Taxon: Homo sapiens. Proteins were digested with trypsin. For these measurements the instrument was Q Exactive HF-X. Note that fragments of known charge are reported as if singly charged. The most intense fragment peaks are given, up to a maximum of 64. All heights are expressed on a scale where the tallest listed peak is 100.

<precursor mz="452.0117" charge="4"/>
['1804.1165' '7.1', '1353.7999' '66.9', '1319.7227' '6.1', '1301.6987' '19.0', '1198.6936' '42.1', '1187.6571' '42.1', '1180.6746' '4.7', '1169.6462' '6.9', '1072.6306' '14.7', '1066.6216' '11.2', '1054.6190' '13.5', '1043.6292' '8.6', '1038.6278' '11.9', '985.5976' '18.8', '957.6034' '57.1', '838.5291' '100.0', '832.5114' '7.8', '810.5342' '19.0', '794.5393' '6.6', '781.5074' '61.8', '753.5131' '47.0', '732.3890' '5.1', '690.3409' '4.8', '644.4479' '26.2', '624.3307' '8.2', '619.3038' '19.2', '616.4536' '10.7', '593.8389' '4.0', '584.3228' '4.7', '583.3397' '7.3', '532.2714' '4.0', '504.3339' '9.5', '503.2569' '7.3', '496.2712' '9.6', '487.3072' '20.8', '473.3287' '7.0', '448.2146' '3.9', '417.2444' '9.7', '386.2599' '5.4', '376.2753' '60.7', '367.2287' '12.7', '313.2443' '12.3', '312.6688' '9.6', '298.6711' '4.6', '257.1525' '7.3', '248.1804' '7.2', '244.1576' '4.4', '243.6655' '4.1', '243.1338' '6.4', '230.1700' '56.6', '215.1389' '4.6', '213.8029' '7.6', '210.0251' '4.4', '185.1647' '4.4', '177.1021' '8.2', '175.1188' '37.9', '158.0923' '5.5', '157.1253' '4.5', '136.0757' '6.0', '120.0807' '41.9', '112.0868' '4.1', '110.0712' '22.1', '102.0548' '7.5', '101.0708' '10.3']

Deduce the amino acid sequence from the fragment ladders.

Taking the precursor at m/z 452.0117 with its charge of 4+, we get a neutral mass of 1804.018 Da.

b series (read from the N-terminus; start 1.007, a proton):
b2 644.4479: +643.4406 = a gap consistent with G + K(+229.16), after taking off the terminal +229.16
b3 781.5074: +137.0595 = H
b4 838.5291: +57.0217 = G
b5 985.5976: +147.0685 = F
b6 1072.6306: +87.0330 = S
b7 1187.6571: +115.0265 = D
b8 1301.6987: +114.0416 = N
Going from the last b ion to the whole peptide (MH+ minus water): 485.32 = a gap consistent with K(+229.16) + Q

These steps get as far as (643.4406 Da)HGFSDN(485.32 Da), leaving the gaps open.

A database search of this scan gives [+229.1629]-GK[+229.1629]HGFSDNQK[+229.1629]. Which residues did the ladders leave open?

[+229.1629]-GK[+229.1629] weighs 643.442, for the gap of 643.4406.
QK[+229.1629] weighs 485.316, for the gap of 485.32.
Peptide mass: 1804.020 Da (calculated).

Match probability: 99%
Fragment annotation:
101.0708 → imm Q
110.0712 → imm H
120.0807 → imm F
230.1700 → cleaved tag
244.1576 → y(2)-NH3++
376.2753 → y(1)+
487.3072 → y(2)-NH3+
504.3339 → y(2)+
616.4536 → a(2)+
644.4479 → b(2)+
753.5131 → a(3)+
781.5074 → b(3)+
810.5342 → a(4)+
838.5291 → b(4)+
957.6034 → a(5)+
985.5976 → b(5)+
1054.6190 → b(6)-H2O+
1072.6306 → b(6)+
1169.6462 → b(7)-H2O+
1187.6571 → b(7)+
1301.6987 → b(8)+